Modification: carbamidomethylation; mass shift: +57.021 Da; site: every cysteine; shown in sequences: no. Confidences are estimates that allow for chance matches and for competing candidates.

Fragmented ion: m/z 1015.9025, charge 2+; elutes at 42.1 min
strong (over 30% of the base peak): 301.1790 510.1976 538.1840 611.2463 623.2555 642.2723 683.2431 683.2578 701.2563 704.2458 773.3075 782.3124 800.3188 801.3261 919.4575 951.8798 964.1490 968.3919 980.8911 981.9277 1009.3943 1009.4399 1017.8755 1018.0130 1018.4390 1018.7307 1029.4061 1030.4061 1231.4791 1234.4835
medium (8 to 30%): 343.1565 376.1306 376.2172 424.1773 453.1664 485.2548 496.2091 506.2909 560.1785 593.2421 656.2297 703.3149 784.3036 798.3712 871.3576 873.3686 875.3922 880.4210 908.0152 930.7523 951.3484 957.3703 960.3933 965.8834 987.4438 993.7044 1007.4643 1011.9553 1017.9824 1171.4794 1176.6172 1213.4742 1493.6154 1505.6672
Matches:
* ETFCYVAMNYEEEM[Oxidation]AK 90%
Precursor mass error: -10.0 ppm; Cleavages seen: 6 of 15; Observed mass: 2029.790 Da
What each peak is: 510.1976 a4 | 538.1840 b4 | 623.2555 y5 | 683.2431 b5-H2O | 701.2563 b5 | 782.3124 b6-H2O | 800.3188 b6 | 801.3261 b6 13C | 871.3576 b7 | 1029.4061 y8 | 1030.4061 y8 13C | 1213.4742 y10-H2O | 1231.4791 y10 | 1493.6154 y12

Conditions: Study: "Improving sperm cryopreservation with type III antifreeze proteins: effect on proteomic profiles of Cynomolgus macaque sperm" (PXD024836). Proteins were digested with trypsin. Spectra from timsTOF Pro.